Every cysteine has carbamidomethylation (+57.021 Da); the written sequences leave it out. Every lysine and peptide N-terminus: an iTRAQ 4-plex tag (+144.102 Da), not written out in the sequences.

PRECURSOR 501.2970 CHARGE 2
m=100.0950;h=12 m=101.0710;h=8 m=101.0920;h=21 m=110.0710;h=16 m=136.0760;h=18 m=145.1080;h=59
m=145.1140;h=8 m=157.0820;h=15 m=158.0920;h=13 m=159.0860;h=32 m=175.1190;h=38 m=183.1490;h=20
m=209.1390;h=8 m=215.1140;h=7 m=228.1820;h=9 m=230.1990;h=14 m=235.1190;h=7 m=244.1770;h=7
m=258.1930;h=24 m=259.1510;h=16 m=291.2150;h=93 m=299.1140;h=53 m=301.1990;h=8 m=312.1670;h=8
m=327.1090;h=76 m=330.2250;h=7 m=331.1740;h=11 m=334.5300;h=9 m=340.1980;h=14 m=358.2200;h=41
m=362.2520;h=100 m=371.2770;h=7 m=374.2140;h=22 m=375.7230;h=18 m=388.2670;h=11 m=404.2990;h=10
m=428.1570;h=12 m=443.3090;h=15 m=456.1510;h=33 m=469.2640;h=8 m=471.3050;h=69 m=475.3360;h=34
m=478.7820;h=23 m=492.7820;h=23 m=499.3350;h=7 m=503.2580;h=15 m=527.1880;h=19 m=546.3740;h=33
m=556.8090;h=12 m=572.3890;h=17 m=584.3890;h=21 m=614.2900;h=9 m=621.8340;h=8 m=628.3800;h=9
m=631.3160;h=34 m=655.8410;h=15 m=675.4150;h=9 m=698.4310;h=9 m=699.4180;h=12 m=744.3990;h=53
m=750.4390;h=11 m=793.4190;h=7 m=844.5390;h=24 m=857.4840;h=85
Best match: LIQEAAGR
Confidence in the match: very high, 98%
Close rivals: none
Calculated mass: 1000.5787 Da
Backbone bonds with an ion: 6 of 7
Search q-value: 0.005
Taxon: Mus musculus
Assignments:
145.1080: intact tag
744.3990: y7
175.1190: y1
631.3160: y6
258.1930: b1
492.7820: precursor-17^2
374.2140: y4
503.2580: y5
230.1990: a1
158.0920: y1-17
699.4180: b5
628.3800: b4
614.2900: y6-17
101.0710: imm Q
371.2770: b2
215.1140: y2-17
499.3350: b3

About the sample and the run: Sample: Mus musculus. Experimental condition: material: sperm; itraq mix: Cmtm4 knockout and wild type. Cleavage enzyme: trypsin. Acquisition instrument: Q Exactive.